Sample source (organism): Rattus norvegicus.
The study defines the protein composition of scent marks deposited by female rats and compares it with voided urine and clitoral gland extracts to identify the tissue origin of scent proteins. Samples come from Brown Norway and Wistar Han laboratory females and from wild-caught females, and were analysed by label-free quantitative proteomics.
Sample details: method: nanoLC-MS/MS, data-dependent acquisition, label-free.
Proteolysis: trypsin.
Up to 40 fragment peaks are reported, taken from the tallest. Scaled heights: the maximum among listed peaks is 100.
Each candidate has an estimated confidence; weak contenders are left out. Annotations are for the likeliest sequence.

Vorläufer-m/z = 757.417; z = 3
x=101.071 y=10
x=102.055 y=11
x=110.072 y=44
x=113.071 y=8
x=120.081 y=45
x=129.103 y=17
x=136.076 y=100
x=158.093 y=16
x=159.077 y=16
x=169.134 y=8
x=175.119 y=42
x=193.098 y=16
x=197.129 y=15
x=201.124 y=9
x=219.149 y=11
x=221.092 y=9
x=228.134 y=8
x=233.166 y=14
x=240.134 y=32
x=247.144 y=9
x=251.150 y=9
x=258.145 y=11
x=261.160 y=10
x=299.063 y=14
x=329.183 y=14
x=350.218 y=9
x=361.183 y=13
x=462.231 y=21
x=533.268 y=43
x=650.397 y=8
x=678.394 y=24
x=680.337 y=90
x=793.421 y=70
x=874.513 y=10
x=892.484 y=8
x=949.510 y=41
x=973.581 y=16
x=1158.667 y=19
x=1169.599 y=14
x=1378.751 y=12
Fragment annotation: 101.071: Q immonium, 102.055: E immonium, 110.072: H immonium, 120.081: F immonium, 136.076: Y immonium, 158.093: y1-NH3, 159.077: b2, 169.134: internal-PV-CO, 175.119: y1, 193.098: internal-GY-CO, 197.129: internal-PV, 201.124: internal-TV, 221.092: internal-GY, 228.134: internal-VQ, 233.166: internal-IF-CO, 240.134: b3-H2O, 251.150: internal-LH, 258.145: b3, 261.160: internal-IF, 329.183: b4, 350.218: internal-VLH, 361.183: y3, 462.231: y4, 533.268: y5, 650.397: a7, 678.394: b7, 680.337: y6, 793.421: y7, 874.513: b9, 892.484: y8, 949.510: y9, 973.581: b10, 1158.667: b12, 1169.599: y11, 1378.751: b14
Potential peptides:
  GTVAVLHPVVQGYGVIFATGER | 99%
Modified residues: none
Calculated monoisotopic mass: 2269.2219 Da
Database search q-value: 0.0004
Residues the ladder does not order: G1-T2, V5-H7, P8-V9, G20-E21